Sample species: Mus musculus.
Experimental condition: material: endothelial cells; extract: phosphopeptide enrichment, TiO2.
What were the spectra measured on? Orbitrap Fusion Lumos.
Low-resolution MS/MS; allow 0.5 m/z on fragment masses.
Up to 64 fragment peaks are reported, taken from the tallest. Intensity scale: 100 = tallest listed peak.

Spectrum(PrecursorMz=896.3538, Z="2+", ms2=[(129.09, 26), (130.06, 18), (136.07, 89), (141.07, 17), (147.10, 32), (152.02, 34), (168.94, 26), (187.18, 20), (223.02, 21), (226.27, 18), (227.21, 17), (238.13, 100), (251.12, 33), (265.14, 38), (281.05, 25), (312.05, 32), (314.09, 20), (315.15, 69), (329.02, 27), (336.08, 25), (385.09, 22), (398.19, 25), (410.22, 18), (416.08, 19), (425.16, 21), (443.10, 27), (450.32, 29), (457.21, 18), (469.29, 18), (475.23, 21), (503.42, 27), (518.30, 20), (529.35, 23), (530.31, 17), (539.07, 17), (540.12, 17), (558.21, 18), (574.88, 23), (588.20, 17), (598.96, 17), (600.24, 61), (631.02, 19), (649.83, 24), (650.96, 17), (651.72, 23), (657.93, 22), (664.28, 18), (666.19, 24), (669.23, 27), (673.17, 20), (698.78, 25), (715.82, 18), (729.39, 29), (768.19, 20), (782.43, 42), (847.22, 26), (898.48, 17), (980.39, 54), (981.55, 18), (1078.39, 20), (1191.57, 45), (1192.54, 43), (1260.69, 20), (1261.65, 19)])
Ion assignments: 238.13 [b(3)-H3PO4], 315.15 [y(3)], 600.24 [y(6) or b(5)], 980.39 [y(10)-H3PO4], 1191.57 [b(11)-H3PO4], 782.43 [y(8)-H3PO4], 265.14 [b(2)], 147.10 [y(1)], 669.23 [y(7)-H3PO4], 503.42 [y(5)], 129.09 [y(1)-H2O], 336.08 [b(3)], 398.19 [y(4)-H2O], 1078.39 [y(10)]
Sequence: S[Phospho]PAPS[Phospho]NPTLS[Phospho]PSTPAK, fairly high, 95%
Chemical formula: C67H113N18O33P3 | Precursor mass error: +0.0 ppm | Share of listed intensity explained: 34% | Cleavages seen: 6 of 15 | Protein match: Myb-binding protein 1A (Mybbp1a, Q7TPV4) | Protein positions: 1244-1259 | Taxon: Mus musculus | Residues whose order the peaks leave open: S1-P2, P4-N6, P7-P11, S12-T13, P14-A15